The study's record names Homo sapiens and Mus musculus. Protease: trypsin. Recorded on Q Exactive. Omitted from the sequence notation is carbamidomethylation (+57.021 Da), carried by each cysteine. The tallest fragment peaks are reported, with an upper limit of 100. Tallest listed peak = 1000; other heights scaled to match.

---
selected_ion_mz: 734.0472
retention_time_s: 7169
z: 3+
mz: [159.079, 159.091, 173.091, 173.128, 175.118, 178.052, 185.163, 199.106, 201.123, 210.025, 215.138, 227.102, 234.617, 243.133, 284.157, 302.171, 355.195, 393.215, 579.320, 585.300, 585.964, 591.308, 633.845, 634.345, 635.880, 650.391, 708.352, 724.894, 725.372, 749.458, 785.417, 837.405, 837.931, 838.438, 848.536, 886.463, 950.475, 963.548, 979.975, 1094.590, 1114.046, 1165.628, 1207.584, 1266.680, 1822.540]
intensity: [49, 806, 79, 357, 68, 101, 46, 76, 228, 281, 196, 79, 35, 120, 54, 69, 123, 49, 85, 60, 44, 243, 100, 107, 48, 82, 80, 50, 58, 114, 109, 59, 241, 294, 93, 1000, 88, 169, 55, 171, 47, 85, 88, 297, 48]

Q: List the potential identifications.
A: ELWPPEKLQEIEEFKER (0.99)

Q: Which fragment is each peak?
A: 175.118 -> y1+ | 579.320 -> y4+ | 708.352 -> y5+ | 837.405 -> y6+ | 950.475 -> y7+ | 1207.584 -> y9+ | 724.894 -> y11++ | 837.931 -> y13++ | 886.463 -> y14++ | 591.308 -> y14+++ | 243.133 -> b2+ | 215.138 -> a2+ | 199.106 -> internal PE-CO | 227.102 -> internal PE | 355.195 -> internal PEK | 159.091 -> W immonium | 838.438 -> y13++ 13C